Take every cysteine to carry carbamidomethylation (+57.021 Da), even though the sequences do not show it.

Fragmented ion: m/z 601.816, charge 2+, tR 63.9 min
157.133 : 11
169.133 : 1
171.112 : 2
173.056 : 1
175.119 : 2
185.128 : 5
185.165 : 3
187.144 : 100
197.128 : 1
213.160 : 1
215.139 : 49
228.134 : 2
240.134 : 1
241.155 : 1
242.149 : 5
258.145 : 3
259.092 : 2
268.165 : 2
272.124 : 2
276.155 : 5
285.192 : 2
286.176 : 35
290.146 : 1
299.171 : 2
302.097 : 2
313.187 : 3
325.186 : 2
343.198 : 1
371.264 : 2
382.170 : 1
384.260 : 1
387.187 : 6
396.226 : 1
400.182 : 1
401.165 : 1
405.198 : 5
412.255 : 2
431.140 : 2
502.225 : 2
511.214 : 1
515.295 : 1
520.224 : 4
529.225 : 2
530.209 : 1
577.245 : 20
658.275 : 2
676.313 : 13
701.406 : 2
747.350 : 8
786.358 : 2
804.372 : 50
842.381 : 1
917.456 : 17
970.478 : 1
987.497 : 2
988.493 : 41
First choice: TIAIGAVGDEEK
Match probability: 99%
PTMs: none
Elemental formula: C51H87N13O20
Calculated monoisotopic mass: 1201.6190 Da
Matched intensity: 91%
Bonds covered: 9 of 11
From protein: Metallopeptidase, family M24 (SPO2857, Q5LPJ1)
Location: 412-423
Taxon: Ruegeria pomeroyi
Precursor neutral mass: 1201.617 Da
Stretches of unproven order: T1-I2, E11-K12
Explained peaks: 276.155 = y2 | 405.198 = y3 | 520.224 = y4 | 577.245 = y5 | 676.313 = y6 | 747.350 = y7 | 804.372 = y8 | 917.456 = y9 | 988.493 = y10 | 215.139 = b2 | 286.176 = b3 | 258.145 = y2-H2O | 387.187 = y3-H2O | 786.358 = y8-H2O | 970.478 = y10-H2O | 197.128 = b2-H2O | 268.165 = b3-H2O | 187.144 = a2 | 157.133 = internal IA-CO | 171.112 = internal IG | 173.056 = internal GD | 185.128 = internal IA | 228.134 = internal GAV | 242.149 = internal AIG | 259.092 = internal EE | 272.124 = internal VGD | 302.097 = internal GDE | 313.187 = internal AIGA | 401.165 = internal VGDE | 431.140 = internal GDEE

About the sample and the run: The study's record names Alteromonas macleodii and Ruegeria pomeroyi DSS-3. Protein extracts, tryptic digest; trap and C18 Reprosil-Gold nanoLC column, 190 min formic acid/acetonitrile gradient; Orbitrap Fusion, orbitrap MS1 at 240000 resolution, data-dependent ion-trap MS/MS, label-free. Experimental condition: strain: DSS-3; material: cells; medium: acetate. Digestion was done with trypsin. Measurements were performed with Orbitrap Fusion as the instrument.